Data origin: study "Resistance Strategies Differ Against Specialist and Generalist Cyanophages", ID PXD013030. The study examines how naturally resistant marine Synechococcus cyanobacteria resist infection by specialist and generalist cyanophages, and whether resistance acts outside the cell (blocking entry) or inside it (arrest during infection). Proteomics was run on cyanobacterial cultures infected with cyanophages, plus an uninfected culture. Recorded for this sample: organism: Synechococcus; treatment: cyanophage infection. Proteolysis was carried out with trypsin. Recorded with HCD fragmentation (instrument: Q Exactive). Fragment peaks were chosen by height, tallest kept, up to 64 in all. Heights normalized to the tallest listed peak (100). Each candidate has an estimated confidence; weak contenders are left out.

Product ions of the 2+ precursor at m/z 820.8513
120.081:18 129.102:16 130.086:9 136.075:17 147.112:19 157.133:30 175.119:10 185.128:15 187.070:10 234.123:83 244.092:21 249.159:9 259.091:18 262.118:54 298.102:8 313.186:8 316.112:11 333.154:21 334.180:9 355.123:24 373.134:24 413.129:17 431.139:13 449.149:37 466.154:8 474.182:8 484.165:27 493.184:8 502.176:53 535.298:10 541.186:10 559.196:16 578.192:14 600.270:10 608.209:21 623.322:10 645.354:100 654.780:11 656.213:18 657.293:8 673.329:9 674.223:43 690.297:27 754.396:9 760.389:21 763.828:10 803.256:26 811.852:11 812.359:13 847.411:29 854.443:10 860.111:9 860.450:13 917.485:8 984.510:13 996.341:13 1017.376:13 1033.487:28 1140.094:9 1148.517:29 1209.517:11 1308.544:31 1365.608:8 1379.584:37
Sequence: (+57.02)-GFAC(+57.02)DWSDPSKGEK
P(correct): 80%
Precursor neutral mass: 1639.688 Da
Fragment annotation:
- immonium F, 120.08
- y1-H2O, 129.10
- y1-NH3, 130.09
- y1, 147.11
- internal GE, 187.07
- a2, 234.12
- b2, 262.12
- internal PSK, 313.19
- b3, 333.15
- b4, 493.18
- b5, 608.21
- y6, 645.35
- y12++, 690.30
- y7, 760.39
- y13++, 763.83
- precursor-H2O++, 811.85
- precursor-H2O++ iso1, 812.36
- y8, 847.41
- b8, 996.34
- y9, 1033.49
- y10, 1148.52
- y12, 1379.58